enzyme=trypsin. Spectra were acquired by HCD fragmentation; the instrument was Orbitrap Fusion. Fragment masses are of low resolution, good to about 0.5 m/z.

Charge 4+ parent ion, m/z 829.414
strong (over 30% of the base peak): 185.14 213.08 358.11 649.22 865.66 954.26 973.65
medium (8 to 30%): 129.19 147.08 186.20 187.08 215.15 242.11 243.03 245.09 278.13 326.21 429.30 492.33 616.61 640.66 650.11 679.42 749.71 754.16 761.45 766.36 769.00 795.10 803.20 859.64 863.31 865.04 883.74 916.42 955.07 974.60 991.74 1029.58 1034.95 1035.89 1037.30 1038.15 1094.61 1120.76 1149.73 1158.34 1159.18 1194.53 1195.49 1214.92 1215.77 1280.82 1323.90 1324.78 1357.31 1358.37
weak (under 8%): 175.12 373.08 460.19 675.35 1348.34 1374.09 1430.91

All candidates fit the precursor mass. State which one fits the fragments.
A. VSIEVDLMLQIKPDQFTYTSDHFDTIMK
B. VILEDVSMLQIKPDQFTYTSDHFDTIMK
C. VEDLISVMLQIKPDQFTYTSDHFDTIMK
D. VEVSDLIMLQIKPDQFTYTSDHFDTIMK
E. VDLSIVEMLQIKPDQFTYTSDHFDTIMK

B - VILEDVSMLQIKPDQFTYTSDHFDTIMK. In terms of matched b and y ions, the counts are 17 for A, 21 for B, 16 for C, 16 for D and 16 for E.

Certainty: 0.99
Ion assignments: y_1+ 147.08, a_2+ 185.14, b_2+ 213.08, y_2+ 278.13, b_3+ 326.21, y_3-H2O+ 373.08, y_4+ 492.33, y_16+++ 649.22, y_11++ 679.42, y_6+ 754.16, y_24+++ 954.26, y_16++ 973.65, y_26+++ 1034.95, y_17++ 1037.30, y_19++ 1158.34, y_10+ 1194.53, y_10+ M+1 1195.49, y_20++ 1214.92, y_22++ 1323.90, y_11+ 1357.31, y_11+ M+1 1358.37, y_24++ 1430.91